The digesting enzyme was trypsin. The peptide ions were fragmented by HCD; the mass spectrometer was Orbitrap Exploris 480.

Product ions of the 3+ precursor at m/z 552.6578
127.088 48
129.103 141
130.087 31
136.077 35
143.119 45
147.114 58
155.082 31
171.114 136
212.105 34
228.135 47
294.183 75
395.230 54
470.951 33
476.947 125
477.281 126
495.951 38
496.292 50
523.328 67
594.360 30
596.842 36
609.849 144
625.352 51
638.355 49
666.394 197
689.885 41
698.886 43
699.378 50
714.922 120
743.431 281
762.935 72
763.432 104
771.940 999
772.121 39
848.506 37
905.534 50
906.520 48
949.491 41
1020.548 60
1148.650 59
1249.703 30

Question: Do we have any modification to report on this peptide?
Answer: No modification to report.

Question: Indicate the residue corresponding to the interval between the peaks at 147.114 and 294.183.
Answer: The step is 147.069; phenylalanine (F) has residue mass 147.068 and matches it.

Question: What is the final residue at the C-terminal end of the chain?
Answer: Residue: lysine (K).

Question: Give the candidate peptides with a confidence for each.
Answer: LGGPLLRPVDDKTFK
Confidence: 0.99
Other candidates: -

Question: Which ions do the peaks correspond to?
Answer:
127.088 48 int GP-CO
129.103 141 y1-H2O
130.087 31 y1-NH3
136.077 35 unknown
143.119 45 a2
147.114 58 y1
155.082 31 int GP
171.114 136 b2
212.105 34 int GGP
228.135 47 b3
294.183 75 y2
395.230 54 y3
470.951 33 unknown
476.947 125 y12^3
477.281 126 y12^3+i
495.951 38 y13^3
496.292 50 unknown
523.328 67 y4
594.360 30 unknown
596.842 36 unknown
609.849 144 y10^2
625.352 51 unknown
638.355 49 y5
666.394 197 y11^2
689.885 41 unknown
698.886 43 unknown
699.378 50 unknown
714.922 120 y12^2
743.431 281 y13^2
762.935 72 y14-H2O^2
763.432 104 y14-NH3^2
771.940 999 y14^2
772.121 39 unknown
848.506 37 unknown
905.534 50 unknown
906.520 48 unknown
949.491 41 unknown
1020.548 60 unknown
1148.650 59 unknown
1249.703 30 unknown